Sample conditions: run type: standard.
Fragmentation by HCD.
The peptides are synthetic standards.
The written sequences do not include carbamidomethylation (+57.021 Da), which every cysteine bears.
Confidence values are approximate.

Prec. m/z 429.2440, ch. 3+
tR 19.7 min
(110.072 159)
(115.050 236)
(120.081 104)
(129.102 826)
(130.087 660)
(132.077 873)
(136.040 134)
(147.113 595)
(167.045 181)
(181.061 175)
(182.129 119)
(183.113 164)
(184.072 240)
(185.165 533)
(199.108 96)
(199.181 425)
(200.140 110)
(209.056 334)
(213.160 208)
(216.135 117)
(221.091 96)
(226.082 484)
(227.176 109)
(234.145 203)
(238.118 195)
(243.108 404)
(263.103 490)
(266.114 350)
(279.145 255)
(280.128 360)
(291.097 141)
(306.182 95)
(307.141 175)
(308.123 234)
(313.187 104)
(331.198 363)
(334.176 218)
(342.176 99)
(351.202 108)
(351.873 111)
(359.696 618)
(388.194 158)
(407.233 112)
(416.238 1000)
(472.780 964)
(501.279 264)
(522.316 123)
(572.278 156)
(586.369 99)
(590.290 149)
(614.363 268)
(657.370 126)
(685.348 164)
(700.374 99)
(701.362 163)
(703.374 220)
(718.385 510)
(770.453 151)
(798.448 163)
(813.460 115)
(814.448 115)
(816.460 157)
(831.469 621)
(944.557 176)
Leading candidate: NQVLLGRSSPSK
Confidence in the match: 0.99
Molecular formula: C54H96N18O18; Calculated monoisotopic mass: 1284.7150 Da; Precursor error: -3.7 ppm; Matched intensity: 56%; Bond coverage: 7 of 11; Precursor neutral mass: 1284.710 Da; Order taken from the database: N1-Q2, G6-S9
Labelled peaks:
mz,ion
147.113,y1
234.145,y2
331.198,y3
718.385,y7
359.696,y7++
831.469,y8
416.238,y8++
944.557,y9
472.780,y9++
522.316,y10++
243.108,b2
342.176,b3
129.102,y1-H2O
130.087,y1-NH3
216.135,y2-H2O
313.187,y3-H2O
700.374,y7-H2O
701.362,y7-NH3
813.460,y8-H2O
814.448,y8-NH3
407.233,y8-H2O++
226.082,b2-NH3
185.165,int. VL-CO
199.181,int. LL-CO
213.160,int. VL
227.176,int. LL
388.194,int. GRSS